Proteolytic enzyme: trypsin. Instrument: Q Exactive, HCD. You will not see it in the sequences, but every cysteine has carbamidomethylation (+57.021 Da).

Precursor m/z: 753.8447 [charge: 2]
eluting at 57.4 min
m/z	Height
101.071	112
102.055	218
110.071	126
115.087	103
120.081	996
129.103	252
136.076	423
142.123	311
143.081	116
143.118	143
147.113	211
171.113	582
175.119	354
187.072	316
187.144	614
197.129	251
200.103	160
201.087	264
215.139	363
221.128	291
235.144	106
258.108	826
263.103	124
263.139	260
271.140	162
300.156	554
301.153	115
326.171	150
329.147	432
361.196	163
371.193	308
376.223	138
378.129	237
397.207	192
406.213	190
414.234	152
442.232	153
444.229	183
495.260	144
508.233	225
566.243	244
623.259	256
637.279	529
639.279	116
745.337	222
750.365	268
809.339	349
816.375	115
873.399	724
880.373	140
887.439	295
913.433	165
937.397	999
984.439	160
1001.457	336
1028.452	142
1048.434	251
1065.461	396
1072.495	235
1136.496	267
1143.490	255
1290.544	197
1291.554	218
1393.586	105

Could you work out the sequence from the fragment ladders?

Taking the precursor at m/z 753.8447 with its charge of 2+, we get a neutral mass of 1505.675 Da.

From the C-terminus, the y series, with water plus one proton (19.018) as its origin:
y1 175.119: +156.101 = R
y2 361.196: +186.077 = W
y3 508.233: +147.037 = M(+15.99)
y4 623.259: +115.026 = D
y5 809.339: +186.080 = W
y6 880.373: +71.034 = A
y7 937.397: +57.024 = G
y8 1065.461: +128.064 = Q
y9 1136.496: +71.035 = A
y? 1393.586: +257.090 = tentatively C(+57.02) + P, or E + Q, order unknown
The whole peptide (MH+) lies 113.10 above the last y ion, matching L/I

From the N-terminus, the b series, with one proton (1.007) as its origin:
b2 171.113: +170.106 = tentatively A + V, or G + L/I, order unknown
b3 300.156: +129.043 = E
b4 371.193: +71.037 = A
b5 442.232: +71.039 = A

Across the two ladders, b 171.113 to the complement of y 1393.586: 57.01 = G

The match is the peptide LGEAAQGAWDM(ox)WR. Its calculated mass is 1505.672 Da. The mass differences alone cannot distinguish L from I.

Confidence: 0.99
Labelled peaks: 937.397 (y7); 258.108 (internal GEA); 873.399 (y7-CH4SO); 171.113 (b2); 300.156 (b3); 329.147 (internal GEAA); 1065.461 (y8); 175.119 (y1); 809.339 (y5); 1001.457 (y8-CH4SO); 371.193 (b4); 1136.496 (y9); 623.259 (y4); 1048.434 (y8-NH3); 1072.495 (y9-CH4SO); 508.233 (y3); 745.337 (precursor-NH3²⁺); 102.055 (immonium E); 361.196 (y2); 271.140 (internal AAQ); 442.232 (b5); 414.234 (a5); 143.118 (a2); 880.373 (y6); 816.375 (y6-CH4SO); 101.071 (immonium Q); 1393.586 (y12)